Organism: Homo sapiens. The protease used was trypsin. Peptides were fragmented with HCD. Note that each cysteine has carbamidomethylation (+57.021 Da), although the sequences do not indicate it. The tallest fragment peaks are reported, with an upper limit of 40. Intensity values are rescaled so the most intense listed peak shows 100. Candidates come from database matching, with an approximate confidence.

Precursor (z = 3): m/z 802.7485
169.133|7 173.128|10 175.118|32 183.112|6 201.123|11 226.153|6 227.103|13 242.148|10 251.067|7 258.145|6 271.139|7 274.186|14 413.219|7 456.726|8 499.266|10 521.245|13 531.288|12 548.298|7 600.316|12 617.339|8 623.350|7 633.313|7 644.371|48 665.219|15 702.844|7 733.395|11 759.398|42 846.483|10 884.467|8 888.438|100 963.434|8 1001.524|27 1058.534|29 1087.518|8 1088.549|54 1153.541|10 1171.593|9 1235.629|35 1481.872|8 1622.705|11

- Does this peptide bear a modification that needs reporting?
  Yes, the peptide carries citrullination on R4.

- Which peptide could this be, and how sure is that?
  KVMR(+0.98)TPESQLFSIEDIQEVR
P(correct): 0.90
Close rivals: KVMRTPESQ(+0.98)LFSIEDIQEVR 0.10

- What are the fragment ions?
  SI-CO internal = 173.128 | y1 = 175.118 | SI-H2O internal = 183.112 | SI internal = 201.123 | PE internal = 227.103 | QL internal = 242.148 | y2 = 274.186 | b7-H2O²⁺ = 413.219 | b8-H2O²⁺ = 456.726 | b4-NH3 = 499.266 | b9-NH3²⁺ = 521.245 | y4 = 531.288 | b5-NH3 = 600.316 | b5 = 617.339 | y5 = 644.371 | y6 = 759.398 | y7 = 888.438 | y8 = 1001.524 | b9 = 1058.534 | y9 = 1088.549 | b10 = 1171.593 | y10 = 1235.629

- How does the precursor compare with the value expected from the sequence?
  The error is -1.0 ppm relative to the theoretical m/z of 802.7493.